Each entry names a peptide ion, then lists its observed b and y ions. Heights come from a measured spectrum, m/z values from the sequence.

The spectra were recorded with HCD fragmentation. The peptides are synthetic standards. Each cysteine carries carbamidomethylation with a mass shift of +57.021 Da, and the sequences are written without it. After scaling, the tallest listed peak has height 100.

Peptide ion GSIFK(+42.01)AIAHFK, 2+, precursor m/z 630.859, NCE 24
147.113 11 y1
258.145 17 b3
294.181 24 y2
405.213 10 b4
428.756 5 y7^2
431.240 26 y3
484.272 4 b9^2
502.277 100 y4
558.832 44 y9^2
575.319 12 b5
602.348 11 y10^2
615.361 28 y5
646.356 13 b6
686.398 68 y6
759.440 10 b7
830.477 7 b8
856.504 47 y7
967.536 16 b9
1003.572 43 y8
1114.604 13 b10
1116.656 3 y9

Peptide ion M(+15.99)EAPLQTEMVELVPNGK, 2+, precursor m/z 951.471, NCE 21
204.134 1 y2
277.085 24 b2
348.122 45 b3
415.230 100 y4
514.298 13 y5
558.259 5 b5
627.382 5 y6
686.318 6 b6
756.425 7 y7
777.913 19 y14^2
787.365 2 b7
813.432 17 y15^2
855.493 3 y8
916.408 2 b8
986.534 4 y9
1047.448 2 b9
1115.577 5 y10
1146.517 5 b10
1216.624 10 y11
1275.560 3 b11
1344.683 6 y12
1388.644 7 b12
1457.767 1 y13
1487.712 28 b13
1554.820 34 y14
1625.857 3 y15

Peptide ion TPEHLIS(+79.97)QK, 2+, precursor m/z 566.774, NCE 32
147.113 100 y1
199.108 59 b2
275.171 12 y2
328.150 22 b3
442.170 16 y3
465.209 39 b4
516.250 17 y8^2
578.293 41 b5
668.338 17 y5
691.377 32 b6
805.397 14 y6

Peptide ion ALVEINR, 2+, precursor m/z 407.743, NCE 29
185.128 23 b2
284.197 1 b3
315.682 6 y5^2
402.246 6 y3
531.289 39 y4
630.357 100 y5
743.441 5 y6

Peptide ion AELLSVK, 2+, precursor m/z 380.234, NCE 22
147.113 5 y1
201.087 52 b2
246.181 4 y2
280.194 3 y5^2
314.171 7 b3
333.213 15 y3
446.297 23 y4
559.381 100 y5
688.424 16 y6

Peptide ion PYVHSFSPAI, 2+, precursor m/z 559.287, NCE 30
132.102 64 y1
203.139 10 y2
261.123 12 b2
300.192 85 y3
360.192 4 b3
366.179 7 b6^2
387.224 16 y4
409.695 50 b7^2
458.222 72 b8^2
493.740 34 b9^2
497.251 15 b4
584.283 17 b5
731.351 19 b6
758.383 4 y7
818.383 100 b7
857.452 6 y8
915.436 6 b8
986.473 65 b9
1020.515 5 y9